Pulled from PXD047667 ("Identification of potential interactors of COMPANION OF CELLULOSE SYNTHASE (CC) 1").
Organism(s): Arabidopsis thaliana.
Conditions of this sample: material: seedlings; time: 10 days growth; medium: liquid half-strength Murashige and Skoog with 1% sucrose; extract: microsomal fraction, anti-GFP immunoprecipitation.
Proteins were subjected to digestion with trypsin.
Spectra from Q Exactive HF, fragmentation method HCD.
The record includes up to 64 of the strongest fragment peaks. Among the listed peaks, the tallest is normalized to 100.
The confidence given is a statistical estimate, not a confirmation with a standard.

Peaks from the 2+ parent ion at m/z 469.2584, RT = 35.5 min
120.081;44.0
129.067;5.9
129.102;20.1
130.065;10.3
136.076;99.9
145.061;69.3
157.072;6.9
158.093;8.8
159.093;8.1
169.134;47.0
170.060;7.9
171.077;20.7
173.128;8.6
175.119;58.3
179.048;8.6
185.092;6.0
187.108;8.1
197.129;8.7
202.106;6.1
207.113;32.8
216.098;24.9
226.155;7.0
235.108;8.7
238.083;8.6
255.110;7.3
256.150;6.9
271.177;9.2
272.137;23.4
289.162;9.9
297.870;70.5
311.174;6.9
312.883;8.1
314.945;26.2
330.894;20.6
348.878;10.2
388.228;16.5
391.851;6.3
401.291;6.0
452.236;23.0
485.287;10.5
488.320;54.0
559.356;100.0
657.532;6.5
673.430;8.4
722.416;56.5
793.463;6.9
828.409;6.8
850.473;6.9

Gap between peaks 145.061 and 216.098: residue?
Gap: 71.037 | Match: alanine (A) | Residue mass: 71.037

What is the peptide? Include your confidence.
SGAYASLIR (confidence 0.99)

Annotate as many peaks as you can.
m/z 129.067: internal GA
m/z 136.076: imm. Y
m/z 145.061: b2
m/z 158.093: y1-NH3
m/z 175.119: y1
m/z 207.113: internal AY-CO
m/z 216.098: b3
m/z 235.108: internal AY
m/z 271.177: y2-NH3
m/z 388.228: y7-H2O++
m/z 401.291: y3
m/z 488.320: y4
m/z 559.356: y5
m/z 722.416: y6
m/z 793.463: y7
m/z 850.473: y8

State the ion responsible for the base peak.
Identity of m/z 559.356: y5 - the last 5 residues (ASLIR), charge 1+.

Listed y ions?
y1, y3, y4, y5, y6, y7 and y8.